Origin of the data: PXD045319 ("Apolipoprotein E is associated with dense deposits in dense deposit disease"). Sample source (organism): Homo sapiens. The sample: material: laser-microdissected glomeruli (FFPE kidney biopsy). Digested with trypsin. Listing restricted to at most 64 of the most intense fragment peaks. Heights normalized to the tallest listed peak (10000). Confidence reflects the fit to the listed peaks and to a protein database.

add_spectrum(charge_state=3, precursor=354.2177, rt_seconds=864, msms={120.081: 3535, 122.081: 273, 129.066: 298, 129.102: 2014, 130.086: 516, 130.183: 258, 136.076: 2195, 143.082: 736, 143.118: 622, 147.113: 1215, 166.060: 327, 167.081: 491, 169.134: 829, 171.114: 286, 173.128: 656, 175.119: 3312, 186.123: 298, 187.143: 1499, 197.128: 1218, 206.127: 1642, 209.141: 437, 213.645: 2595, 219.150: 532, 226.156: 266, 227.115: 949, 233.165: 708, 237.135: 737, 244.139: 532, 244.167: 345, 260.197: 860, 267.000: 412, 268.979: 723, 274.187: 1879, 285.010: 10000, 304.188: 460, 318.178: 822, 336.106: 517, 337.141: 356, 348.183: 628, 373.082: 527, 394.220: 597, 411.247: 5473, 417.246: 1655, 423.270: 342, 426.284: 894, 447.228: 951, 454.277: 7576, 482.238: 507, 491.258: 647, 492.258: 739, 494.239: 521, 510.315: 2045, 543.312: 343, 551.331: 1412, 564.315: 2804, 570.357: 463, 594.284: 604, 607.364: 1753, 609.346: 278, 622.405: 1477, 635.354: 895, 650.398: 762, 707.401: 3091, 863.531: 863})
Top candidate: SRPLPVHVR, confident
Modifications: none
Mass error: +1.1 ppm
Bond coverage: 6 of 8
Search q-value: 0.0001
Organism: Homo sapiens
Fragment matches: y1 at 175.119 | y3 2+ at 206.127 | b2-NH3 at 227.115 | b2 at 244.139 | y2 at 274.187 | y5 2+ at 304.188 | y3-NH3 at 394.220 | y3 at 411.247 | a4 at 426.284 | b4 at 454.277 | y4 at 510.315 | b5 at 551.331 | y5 at 607.364 | a6 at 622.405 | b6 at 650.398